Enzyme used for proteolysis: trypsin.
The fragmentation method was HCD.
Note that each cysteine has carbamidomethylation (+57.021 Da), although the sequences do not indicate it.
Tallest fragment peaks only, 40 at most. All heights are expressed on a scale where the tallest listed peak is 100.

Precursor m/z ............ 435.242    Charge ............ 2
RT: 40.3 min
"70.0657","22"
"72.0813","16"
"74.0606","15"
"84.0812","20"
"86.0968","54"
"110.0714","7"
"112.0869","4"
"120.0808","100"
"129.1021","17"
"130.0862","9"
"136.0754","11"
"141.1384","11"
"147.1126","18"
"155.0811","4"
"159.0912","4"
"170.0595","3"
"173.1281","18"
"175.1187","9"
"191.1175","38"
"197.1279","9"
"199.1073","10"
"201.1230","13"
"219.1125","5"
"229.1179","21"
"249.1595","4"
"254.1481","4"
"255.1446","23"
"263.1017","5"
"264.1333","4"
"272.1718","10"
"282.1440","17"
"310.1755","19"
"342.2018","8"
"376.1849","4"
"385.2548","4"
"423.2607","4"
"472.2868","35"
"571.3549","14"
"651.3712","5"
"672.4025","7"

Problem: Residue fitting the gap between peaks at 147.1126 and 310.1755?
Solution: That is a gap of 163.0629, so it matches tyrosine (Y) (residue mass 163.0633).

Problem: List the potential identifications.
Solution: AFDLLYK
Chance of being right: 0.95

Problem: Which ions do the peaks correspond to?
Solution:
ion	m/z
imm. K-NH3	84.0812
imm. L/I	86.0968
imm. F	120.0808
y1-H2O	129.1021
y1-NH3	130.0862
imm. Y	136.0754
y1	147.1126
a2	191.1175
int DL-CO	201.1230
b2	219.1125
int DL	229.1179
int FD	263.1017
y2	310.1755
int DLL	342.2018
int FDL	376.1849
y3	423.2607
y5	651.3712

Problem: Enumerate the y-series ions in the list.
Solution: y1, y2, y3 and y5.

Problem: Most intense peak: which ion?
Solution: The annotation at m/z 120.0808 is imm. F, which stands for the immonium ion of phenylalanine.